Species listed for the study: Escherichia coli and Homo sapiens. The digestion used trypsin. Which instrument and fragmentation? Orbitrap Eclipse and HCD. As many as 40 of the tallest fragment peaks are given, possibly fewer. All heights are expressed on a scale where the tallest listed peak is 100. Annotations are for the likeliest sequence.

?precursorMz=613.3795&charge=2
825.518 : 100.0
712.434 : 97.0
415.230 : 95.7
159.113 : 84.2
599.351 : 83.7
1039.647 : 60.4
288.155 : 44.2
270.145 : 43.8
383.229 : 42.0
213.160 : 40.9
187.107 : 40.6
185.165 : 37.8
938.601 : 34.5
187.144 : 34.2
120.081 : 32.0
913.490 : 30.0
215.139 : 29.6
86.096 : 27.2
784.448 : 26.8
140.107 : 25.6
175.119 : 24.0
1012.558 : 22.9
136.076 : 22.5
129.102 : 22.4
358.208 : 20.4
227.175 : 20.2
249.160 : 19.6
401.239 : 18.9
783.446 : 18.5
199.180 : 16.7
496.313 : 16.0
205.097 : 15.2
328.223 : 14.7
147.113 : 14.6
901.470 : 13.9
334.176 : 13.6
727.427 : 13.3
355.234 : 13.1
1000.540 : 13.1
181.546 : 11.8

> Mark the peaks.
[(147.113, "y1 +K"), (358.208, "y3 +PN"), (415.230, "y4 +G"), (599.351, "y5 +K[Propionyl]"), (712.434, "y6 +I"), (825.518, "y7 +L"), (938.601, "y8 +L"), (1039.647, "y9 +T"), (187.107, "b2 +SV"), (288.155, "b3 +T"), (401.239, "b4 +L"), (129.102, "y1-H2O"), (270.145, "b3-H2O"), (383.229, "b4-H2O"), (496.313, "b5-H2O"), (159.113, "a2"), (187.144, "TL-CO internal"), (199.180, "LL-CO internal"), (215.139, "TL internal"), (227.175, "LL internal"), (328.223, "TLL internal"), (355.234, "IK[Propionyl]G internal"), (86.096, "imm. L/I")]

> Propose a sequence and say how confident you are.
1. SVTLLIK[Propionyl]GPNK	90%